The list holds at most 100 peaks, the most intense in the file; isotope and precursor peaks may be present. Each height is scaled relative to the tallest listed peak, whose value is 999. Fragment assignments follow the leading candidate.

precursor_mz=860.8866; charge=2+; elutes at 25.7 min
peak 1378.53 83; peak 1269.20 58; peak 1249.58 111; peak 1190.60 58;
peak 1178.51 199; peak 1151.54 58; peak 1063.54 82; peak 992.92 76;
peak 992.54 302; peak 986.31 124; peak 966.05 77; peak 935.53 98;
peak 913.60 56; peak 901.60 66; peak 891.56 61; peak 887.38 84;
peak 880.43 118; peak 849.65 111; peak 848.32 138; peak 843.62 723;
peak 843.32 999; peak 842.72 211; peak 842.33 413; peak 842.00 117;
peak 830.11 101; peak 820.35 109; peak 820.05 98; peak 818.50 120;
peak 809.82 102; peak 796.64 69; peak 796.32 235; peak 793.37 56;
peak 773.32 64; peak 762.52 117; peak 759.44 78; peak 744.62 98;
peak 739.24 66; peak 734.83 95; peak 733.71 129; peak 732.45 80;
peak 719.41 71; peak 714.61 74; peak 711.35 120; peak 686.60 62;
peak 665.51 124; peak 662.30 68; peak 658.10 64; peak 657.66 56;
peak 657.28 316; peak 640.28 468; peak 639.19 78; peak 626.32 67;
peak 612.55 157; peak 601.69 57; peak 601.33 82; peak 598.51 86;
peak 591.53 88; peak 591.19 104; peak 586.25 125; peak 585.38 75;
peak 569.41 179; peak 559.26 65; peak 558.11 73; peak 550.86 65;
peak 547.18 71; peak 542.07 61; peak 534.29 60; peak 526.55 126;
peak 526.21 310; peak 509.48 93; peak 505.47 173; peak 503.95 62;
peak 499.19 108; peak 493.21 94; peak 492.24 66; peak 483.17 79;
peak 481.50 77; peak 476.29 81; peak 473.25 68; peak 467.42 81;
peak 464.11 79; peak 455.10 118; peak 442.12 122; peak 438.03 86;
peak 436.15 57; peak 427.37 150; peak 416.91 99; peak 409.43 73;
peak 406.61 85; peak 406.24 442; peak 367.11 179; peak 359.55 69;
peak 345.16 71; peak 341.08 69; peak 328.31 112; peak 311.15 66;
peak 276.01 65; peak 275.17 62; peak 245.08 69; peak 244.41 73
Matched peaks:
* 640.28 = b7-H2O+
* 992.54 = y11+
* 1178.51 = y13+
* 711.35 = b8-H2O+
* 1249.58 = y14+
* 820.35 = y9+
* 591.19 = y7+
* 935.53 = y10+
* 1378.53 = y15+
* 1063.54 = y12+
* 719.41 = y8+
* 245.08 = y2-NH3+
* 534.29 = y6+
Call: LASAEADAGDTQGGSGASR, probability 90%
PTMs: none | Precursor error: -4.3 ppm | Share of listed intensity explained: 15% | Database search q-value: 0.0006 | Precursor neutral mass: 1719.759 Da

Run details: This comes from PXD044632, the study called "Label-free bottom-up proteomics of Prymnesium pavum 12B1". Species of origin: Prymnesium parvum. Enzyme used for proteolysis: trypsin. MS instrument: Orbitrap Fusion | fragmentation: CID. Fragment masses are of low resolution, good to about 0.5 m/z.